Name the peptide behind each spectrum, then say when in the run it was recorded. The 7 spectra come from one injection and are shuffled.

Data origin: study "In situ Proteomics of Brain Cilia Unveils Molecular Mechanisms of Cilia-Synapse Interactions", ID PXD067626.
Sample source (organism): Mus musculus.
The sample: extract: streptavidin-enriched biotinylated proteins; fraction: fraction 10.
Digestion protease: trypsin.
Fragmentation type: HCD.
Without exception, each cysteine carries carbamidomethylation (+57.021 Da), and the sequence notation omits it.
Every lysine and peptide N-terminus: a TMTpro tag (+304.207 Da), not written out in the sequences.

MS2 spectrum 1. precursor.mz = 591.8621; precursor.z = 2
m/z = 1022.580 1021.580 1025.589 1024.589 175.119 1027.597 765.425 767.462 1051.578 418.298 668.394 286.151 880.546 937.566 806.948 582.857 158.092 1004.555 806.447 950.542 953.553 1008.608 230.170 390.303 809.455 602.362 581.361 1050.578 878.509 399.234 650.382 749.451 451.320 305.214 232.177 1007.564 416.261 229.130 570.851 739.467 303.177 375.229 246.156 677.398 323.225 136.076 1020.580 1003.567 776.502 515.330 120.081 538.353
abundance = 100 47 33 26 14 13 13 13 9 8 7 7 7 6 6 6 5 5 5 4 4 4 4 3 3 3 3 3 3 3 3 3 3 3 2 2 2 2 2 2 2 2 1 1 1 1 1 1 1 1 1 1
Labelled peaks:
136.08 imm Y
158.09 y1-NH3
175.12 y1
229.13 y2-NH3
246.16 y2
286.15 y3-NH3
303.18 y3
305.21 cleaved tag
390.30 a1
399.23 y4-NH3
416.26 y4
418.30 b1
515.33 y5
581.36 b2
582.86 prec-H2O 2+
602.36 y6
650.38 b3-H2O
668.39 b3
739.47 a4
749.45 b4-H2O
765.43 y7
767.46 b4
880.55 b5
937.57 b6
1008.61 b7
Top hit: IYSVLGAR
Match probability: 99%
Other candidates: -
RT (min): 58.9

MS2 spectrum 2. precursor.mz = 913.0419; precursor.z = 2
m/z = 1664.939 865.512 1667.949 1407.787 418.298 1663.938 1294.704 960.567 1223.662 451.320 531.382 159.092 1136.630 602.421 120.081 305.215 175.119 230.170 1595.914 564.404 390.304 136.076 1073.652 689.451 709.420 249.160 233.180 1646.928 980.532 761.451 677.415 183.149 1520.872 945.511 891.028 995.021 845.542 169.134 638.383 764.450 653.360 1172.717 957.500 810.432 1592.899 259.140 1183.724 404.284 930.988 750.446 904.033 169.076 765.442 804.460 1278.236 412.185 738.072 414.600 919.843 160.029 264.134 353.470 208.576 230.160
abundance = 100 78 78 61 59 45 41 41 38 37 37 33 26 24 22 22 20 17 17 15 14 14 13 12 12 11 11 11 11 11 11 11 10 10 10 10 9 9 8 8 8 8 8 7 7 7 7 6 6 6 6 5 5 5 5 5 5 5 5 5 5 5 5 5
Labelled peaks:
136.08 imm Y
175.12 y1
259.14 y2-NH3
305.22 cleaved tag
390.30 a1
418.30 b1
531.38 b2
602.42 b3
653.36 y5
689.45 b4
845.54 b6
865.51 y7
904.03 prec-H2O 2+
960.57 b7
980.53 y8
1073.65 b8
1136.63 y10
1172.72 b9
1223.66 y11
1294.70 y12
1407.79 y13
Top hit: LLASGVDLVTYITR
Match probability: 99%
Other candidates: -
RT (min): 84.3

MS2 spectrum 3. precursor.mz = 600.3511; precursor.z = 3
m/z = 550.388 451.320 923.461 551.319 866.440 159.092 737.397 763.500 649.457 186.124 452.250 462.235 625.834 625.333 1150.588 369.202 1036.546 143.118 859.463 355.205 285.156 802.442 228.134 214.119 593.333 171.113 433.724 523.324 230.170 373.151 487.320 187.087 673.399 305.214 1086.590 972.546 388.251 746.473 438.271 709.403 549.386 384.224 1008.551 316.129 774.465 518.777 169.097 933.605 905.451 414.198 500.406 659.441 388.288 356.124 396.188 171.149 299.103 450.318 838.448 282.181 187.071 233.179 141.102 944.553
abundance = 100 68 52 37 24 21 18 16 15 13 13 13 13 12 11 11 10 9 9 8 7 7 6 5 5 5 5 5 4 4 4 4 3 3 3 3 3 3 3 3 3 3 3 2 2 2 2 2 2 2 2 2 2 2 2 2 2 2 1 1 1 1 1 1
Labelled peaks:
143.12 int. GL-CO
159.09 imm W
171.11 int. GL
186.12 int. NV-CO
187.07 int. EG
214.12 int. NV
228.13 int. LN
285.16 int. GLN
305.21 cleaved tag
316.13 int. WE
373.15 int. WEG
384.22 int. GLNV
414.20 int. EGLN
451.32 y1
452.25 b1
487.32 b2-CH4SO
523.32 a2
550.39 y2
551.32 b2
649.46 y3
673.40 b3-CH4SO
709.40 a3
737.40 b3
746.47 y4-NH3
763.50 y4
802.44 b4-CH4SO
838.45 a4
859.46 b5-CH4SO
866.44 b4
905.45 b5-H2O
923.46 b5
933.61 y6
972.55 b6-CH4SO
1008.55 a6
1036.55 b6
1086.59 b7-CH4SO
1150.59 b7
Top hit: M[+15.9949]VWEGLNVVK
Match probability: 99%
Other candidates: -
RT (min): 71.3

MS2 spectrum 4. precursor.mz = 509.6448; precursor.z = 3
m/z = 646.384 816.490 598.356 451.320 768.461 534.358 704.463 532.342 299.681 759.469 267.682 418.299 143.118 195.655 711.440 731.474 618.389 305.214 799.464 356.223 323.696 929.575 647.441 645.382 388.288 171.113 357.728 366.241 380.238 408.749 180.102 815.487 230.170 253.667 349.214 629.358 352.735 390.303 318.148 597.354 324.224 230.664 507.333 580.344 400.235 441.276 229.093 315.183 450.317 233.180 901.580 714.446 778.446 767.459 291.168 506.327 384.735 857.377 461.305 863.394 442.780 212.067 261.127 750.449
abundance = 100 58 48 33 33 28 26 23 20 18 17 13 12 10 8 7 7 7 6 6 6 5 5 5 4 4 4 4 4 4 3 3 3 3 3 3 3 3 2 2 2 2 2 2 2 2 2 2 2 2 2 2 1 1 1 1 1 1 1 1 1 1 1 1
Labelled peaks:
143.12 int. IG-CO
171.11 int. IG
229.09 int. NN
261.13 int. IM[+15.9949]
267.68 y2-CH4SO 2+
291.17 y2-NH3 2+
299.68 y2 2+
305.21 cleaved tag
318.15 int. GIM[+15.9949]
324.22 y3-CH4SO 2+
352.74 y4-CH4SO 2+
356.22 y3 2+
384.74 y4 2+
390.30 a1
418.30 b1
441.28 y5 2+
451.32 y1
532.34 b2
534.36 y2-CH4SO
580.34 y2-H2O
598.36 y2
618.39 a3
629.36 b3-NH3
646.38 b3
647.44 y3-CH4SO
704.46 y4-CH4SO
711.44 y3
731.47 a4
750.45 y4-H2O
759.47 b4
768.46 y4
799.46 b5-NH3
816.49 b5
901.58 a6
929.58 b6
Top hit: INNIGIM[+15.9949]K
Match probability: 99%
Other candidates: -
RT (min): 53.1

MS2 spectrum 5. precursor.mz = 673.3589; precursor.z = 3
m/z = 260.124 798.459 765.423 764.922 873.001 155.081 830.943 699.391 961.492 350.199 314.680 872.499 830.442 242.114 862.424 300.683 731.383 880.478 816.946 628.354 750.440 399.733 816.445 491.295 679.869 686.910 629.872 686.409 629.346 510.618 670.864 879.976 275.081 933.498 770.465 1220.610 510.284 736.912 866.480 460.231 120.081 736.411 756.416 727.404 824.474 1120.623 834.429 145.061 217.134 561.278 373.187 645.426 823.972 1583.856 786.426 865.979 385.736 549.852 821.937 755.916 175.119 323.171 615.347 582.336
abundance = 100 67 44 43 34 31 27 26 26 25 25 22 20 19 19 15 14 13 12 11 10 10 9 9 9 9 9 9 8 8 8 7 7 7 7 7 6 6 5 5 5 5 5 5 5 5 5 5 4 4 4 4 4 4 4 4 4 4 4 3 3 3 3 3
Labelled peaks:
145.06 y2-H2O
155.08 int. PG
242.11 y3-H2O
260.12 y3
314.68 b2 2+
323.17 int. PPQ
350.20 b3 2+
399.73 b4 2+
460.23 int. PPQH
491.30 b1
561.28 int. PPQHT
628.35 b2
629.35 b8 2+
670.86 b9-H2O 2+
679.87 b9 2+
699.39 b3
727.40 b10-H2O 2+
736.41 b10 2+
736.91 b10 2+ iso1
755.92 b11-H2O 2+
756.42 b11-NH3 2+
764.92 b11 2+
765.42 b11 2+ iso1
770.47 a4
798.46 b4
830.44 b12 2+
830.94 b12 2+ iso1
879.98 b13 2+
880.48 b13 2+ iso1
1120.62 b7
1220.61 y12
Top hit: WHAVPPQHTLGMVPGS
Match probability: 99%
Other candidates: -
RT (min): 60.4

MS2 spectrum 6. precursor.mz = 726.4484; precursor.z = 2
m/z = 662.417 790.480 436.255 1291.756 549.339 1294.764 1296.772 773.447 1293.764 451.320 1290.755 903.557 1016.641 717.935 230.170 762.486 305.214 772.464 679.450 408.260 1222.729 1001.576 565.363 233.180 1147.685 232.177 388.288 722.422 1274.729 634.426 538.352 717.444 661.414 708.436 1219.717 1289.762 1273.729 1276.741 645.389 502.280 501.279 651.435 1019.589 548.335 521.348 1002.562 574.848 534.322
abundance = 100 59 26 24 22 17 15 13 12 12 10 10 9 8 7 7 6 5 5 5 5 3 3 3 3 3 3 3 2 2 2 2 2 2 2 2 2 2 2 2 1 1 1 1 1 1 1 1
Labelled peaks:
305.21 cleaved tag
408.26 a1
436.26 b1
451.32 y1
521.35 a2
548.34 y2-NH3
549.34 b2
565.36 y2
634.43 a3
645.39 y3-NH3
662.42 b3
717.44 prec-H2O 2+
717.94 prec-NH3 2+
762.49 a4
772.46 b4-H2O
773.45 b4-NH3
790.48 b4
903.56 y5
1001.58 b6
1016.64 y6
Top hit: MLLQPNK
Match probability: 99%
Other candidates: -
RT (min): 53.5

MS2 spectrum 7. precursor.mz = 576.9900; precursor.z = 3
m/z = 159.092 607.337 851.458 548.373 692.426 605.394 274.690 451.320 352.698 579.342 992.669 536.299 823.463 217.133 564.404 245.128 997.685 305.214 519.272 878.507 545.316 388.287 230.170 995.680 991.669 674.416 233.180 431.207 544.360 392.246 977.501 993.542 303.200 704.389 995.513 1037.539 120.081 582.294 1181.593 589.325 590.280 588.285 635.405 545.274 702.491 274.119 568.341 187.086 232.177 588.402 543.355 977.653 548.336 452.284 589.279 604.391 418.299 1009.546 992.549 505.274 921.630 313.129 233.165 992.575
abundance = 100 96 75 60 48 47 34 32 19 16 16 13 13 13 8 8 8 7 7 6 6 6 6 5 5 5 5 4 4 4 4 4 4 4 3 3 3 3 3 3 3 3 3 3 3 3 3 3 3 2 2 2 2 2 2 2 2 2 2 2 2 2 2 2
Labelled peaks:
120.08 imm F
159.09 imm W
217.13 int. PF-CO
245.13 int. PF
274.12 int. WS
274.69 y2 2+
303.20 y3 2+
305.21 cleaved tag
392.25 b1
431.21 int. PFW
451.32 y1
536.30 b3
548.37 y2
579.34 a4
589.33 b4-H2O
605.39 y3
607.34 b4
674.42 y4-H2O
692.43 y4
704.39 b5
823.46 a6
851.46 b6
878.51 y5
1009.55 a7
1037.54 b7
1181.59 b9
Top hit: SSGAPFWSGPK
Match probability: 99%
Other candidates: -
RT (min): 59.5